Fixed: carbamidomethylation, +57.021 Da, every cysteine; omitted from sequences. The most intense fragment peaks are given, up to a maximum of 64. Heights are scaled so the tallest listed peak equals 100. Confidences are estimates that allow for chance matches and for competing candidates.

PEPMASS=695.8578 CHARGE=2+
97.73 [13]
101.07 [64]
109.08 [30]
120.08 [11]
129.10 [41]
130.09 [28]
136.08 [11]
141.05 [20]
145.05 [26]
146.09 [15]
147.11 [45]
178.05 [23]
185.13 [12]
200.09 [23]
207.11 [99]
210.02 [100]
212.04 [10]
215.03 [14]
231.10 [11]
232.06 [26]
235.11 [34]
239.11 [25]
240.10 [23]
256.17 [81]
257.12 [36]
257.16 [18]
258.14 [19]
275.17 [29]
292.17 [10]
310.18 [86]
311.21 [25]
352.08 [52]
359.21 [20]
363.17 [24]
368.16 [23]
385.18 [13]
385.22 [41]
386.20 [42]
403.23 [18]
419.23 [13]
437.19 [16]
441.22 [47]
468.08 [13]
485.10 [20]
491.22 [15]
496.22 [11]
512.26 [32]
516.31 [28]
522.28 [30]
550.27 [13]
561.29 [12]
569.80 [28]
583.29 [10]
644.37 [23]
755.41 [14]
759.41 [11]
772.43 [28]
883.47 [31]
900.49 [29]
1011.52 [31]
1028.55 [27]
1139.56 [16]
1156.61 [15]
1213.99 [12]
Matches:
- SFQQQQQIQQK (prob. 99%)
PTMs: none
Formula: C59H95N19O20
Calculated mass: 1389.7001 Da
Bond coverage: 9 of 10
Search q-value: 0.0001
Residues whose order the peaks leave open: S1-F2
Matched peaks: 101.07: imm. Q; 120.08: imm. F; 129.10: y1-H2O; 130.09: y1-NH3; 147.11: y1; 207.11: a2; 235.11: b2; 257.16: y2-H2O; 258.14: y2-NH3; 275.17: y2; 363.17: b3; 385.22: y3-H2O; 386.20: y3-NH3; 403.23: y3; 491.22: b4; 516.31: y4; 644.37: y5; 755.41: y6-NH3; 772.43: y6; 883.47: y7-NH3; 900.49: y7; 1011.52: y8-NH3; 1028.55: y8; 1156.61: y9

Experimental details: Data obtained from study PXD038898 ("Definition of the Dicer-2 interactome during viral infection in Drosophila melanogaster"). Sampled organism(s): Drosophila melanogaster. Whole flies lysed, anti-GFP immunoprecipitation (uMACS), methanol/ammonium acetate precipitation, reduction-alkylation, trypsin digestion; nanoLC C18 reversed-phase, Q Exactive Plus, positive mode DDA, HCD; spectral counting. Experimental condition: material: whole adult flies; extract: anti-GFP immunoprecipitate. Protease: trypsin.